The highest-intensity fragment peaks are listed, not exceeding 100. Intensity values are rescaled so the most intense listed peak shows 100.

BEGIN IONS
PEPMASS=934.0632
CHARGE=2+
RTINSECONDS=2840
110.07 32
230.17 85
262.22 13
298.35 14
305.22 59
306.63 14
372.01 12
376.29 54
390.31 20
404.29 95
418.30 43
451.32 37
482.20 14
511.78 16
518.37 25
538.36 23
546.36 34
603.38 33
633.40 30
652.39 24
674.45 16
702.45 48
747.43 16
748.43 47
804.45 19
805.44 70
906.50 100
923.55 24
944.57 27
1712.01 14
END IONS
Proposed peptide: (+304.21)-LQGVLEGTLNSK(+304.21) (confident)
Intensity explained: 39%
Protein match: Calcium-dependent secretion activator 2 (Cadps2, Q8BYR5)
Neutral mass: 1866.112 Da
Peaks accounted for: 305.22 [cleaved tag] | 390.31 [a1] | 418.30 [b1] | 451.32 [y1] | 518.37 [a2] | 538.36 [y2] | 546.36 [b2] | 603.38 [b3] | 652.39 [y3] | 674.45 [a4] | 702.45 [b4] | 923.55 [y6] | 944.57 [b6]

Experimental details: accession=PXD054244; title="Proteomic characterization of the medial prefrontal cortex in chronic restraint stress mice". The sample is from Mus musculus. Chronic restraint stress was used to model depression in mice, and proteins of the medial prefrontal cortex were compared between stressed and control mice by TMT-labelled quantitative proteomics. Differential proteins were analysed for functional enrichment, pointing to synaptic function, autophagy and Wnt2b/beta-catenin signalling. Conditions of this sample: material: medial prefrontal cortex. The enzyme used for digestion was trypsin. These spectra were measured on Orbitrap Fusion Lumos.